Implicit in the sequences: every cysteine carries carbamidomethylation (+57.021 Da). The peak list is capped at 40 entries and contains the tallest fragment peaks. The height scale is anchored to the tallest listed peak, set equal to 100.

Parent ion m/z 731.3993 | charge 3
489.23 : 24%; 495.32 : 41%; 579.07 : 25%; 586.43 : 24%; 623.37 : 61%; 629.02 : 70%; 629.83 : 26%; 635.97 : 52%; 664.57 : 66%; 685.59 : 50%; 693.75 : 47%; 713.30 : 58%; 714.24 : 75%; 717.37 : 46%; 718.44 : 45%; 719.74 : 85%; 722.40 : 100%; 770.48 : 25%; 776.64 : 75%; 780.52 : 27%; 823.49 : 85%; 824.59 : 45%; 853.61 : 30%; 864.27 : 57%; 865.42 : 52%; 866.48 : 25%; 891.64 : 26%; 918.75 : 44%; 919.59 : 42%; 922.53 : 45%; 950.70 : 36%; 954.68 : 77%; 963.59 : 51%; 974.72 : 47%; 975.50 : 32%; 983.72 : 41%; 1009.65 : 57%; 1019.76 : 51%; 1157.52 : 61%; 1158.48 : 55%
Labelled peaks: 495.32 = y4, 623.37 = y5, 722.40 = y6, 823.49 = y7, 922.53 = y8, 954.68 = y17++, 1157.52 = b11, 579.07 = b11++, 635.97 = b12++, 685.59 = b13++, 1019.76 = b19++, 824.59 = y7 isotope, 1158.48 = b11 isotope
Sequences that fit: {"GNIAEDTEVDILVTVQNLLK[Label:13C(6)15N(2)]": "90%"}
PTMs: a heavy SILAC label on K20
Monoisotopic mass: 2191.1827 Da
Precursor error: -3.0 ppm
Matched intensity: 38%
Protein: Small subunit processome component 20 homolog (UTP20, O75691)
Taxon: Homo sapiens
Observed mass: 2191.176 Da
Stretches of unproven order: G1-I3, A4-I11, N17-L19

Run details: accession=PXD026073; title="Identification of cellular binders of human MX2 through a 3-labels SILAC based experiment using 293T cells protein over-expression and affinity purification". Sample origin: Homo sapiens. The study searches for cellular proteins that bind the interferon-induced antiviral protein MX2 in human 293T cells. Tagged MX2, MX1, the MX2 R11-13A mutant, GFP or GFP fused to the MX2 amino-terminal domain, or empty vector were over-expressed in cells labelled by 3-plex SILAC, affinity purified, pooled and compared by binding protein ratios. The digest was prepared with trypsin. The spectra were recorded on LTQ Orbitrap Velos. Low-resolution MS/MS; allow 0.5 m/z on fragment masses.